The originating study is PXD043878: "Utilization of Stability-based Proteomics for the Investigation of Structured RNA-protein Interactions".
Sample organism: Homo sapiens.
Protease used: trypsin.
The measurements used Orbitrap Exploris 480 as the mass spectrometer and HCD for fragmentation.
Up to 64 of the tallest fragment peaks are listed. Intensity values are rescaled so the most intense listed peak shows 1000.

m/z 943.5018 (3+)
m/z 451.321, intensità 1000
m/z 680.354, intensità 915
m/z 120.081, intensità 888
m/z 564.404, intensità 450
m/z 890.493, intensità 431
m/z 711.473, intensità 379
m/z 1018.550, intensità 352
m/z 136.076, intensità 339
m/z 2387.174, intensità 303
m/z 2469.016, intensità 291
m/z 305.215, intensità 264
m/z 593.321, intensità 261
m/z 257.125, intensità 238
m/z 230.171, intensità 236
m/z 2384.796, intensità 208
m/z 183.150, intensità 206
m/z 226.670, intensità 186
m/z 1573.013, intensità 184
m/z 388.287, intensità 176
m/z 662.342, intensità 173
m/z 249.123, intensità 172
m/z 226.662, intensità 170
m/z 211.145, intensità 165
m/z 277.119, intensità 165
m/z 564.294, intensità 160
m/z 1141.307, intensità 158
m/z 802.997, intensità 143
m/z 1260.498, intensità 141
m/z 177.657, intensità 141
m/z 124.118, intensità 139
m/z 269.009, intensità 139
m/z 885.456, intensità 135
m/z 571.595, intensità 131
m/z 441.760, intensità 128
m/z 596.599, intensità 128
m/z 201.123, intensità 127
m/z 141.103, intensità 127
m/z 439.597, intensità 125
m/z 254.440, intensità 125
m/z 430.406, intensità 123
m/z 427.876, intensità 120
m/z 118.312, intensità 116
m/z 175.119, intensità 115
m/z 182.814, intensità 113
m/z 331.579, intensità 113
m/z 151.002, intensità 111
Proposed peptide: (tmtpro)-SNSSPLQQMTFETSFQFLK(tmtpro)
Certainty: good, 90%
Modified residues: a TMTpro tag on the N-terminus and a TMTpro tag on K19; Chemical formula: C115[13C]14H200N26[15N]4O38S; Theoretical neutral mass: 2827.4712 Da; Precursor error: +4.4 ppm; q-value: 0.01; From protein: DNA-directed RNA polymerase I subunit RPA1 (POLR1A, O95602); Protein positions: 1664-1682; Observed mass: 2827.484 Da; Residues the ladder does not order: S1-S3, P5-L6, Q8-Q16
Assignments:
- y1, 451.321
- y2, 564.404
- y3, 711.473
- b3, 593.321
- b4, 680.354
- b6, 890.493
- b7, 1018.550
- b4-H2O, 662.342
- int(PL-CO), 183.150
- int(PL), 211.145
- int(TF), 249.123
- int(QQ), 257.125
- int(FE), 277.119
- immonium F, 120.081
- cleaved tag, 305.215